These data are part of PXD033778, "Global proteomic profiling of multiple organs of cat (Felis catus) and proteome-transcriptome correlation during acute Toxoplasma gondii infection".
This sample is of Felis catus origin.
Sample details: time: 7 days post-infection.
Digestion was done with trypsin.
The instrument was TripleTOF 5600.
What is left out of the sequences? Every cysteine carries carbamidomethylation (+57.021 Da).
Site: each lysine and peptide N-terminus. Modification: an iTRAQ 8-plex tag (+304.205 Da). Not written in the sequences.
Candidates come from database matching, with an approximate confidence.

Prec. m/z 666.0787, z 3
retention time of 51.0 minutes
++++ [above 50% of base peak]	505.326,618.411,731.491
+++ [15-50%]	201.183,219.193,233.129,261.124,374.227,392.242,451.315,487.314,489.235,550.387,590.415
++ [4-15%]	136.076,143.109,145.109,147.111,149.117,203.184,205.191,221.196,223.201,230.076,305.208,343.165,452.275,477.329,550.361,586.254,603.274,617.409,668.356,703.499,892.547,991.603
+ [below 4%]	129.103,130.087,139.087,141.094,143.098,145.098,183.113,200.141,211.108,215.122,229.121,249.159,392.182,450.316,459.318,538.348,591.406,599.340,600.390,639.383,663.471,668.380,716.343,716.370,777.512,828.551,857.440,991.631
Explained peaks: 451.315 (y1+ +K); 550.387 (y2+ +V); 663.471 (y3+ +L); 777.512 (y4+ +N); 892.547 (y5+ +D); 392.242 (b1+ +S); 505.326 (b2+ +L); 618.411 (b3+ +L); 731.491 (b4+ +I); 828.551 (b5+ +P); 991.603 (b6+ +Y); 487.314 (b2-H2O+); 477.329 (a2+); 590.415 (a3+); 703.499 (a4+); 230.076 (internal-DN); 233.129 (internal-PY-CO); 261.124 (internal-PY); 392.182 (internal-YLD); 489.235 (internal-PYLD); 603.274 (internal-PYLDN); 136.076 (Imm-Y)
Match: SLLIPYLDNLVK, 99%
Formula: C80[13C]14H158N20[15N]2O24
Calculated monoisotopic mass: 1995.2230 Da
Explained intensity: 70%
Backbone bonds with an ion: 11 of 11
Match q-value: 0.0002
Source protein: Importin N-terminal domain-containing protein (IPO5, A0ABI7YHW3)
Residues: 494-505
Organism: Felis catus
Precursor neutral mass: 1995.214 Da
Order not shown by the fragments: none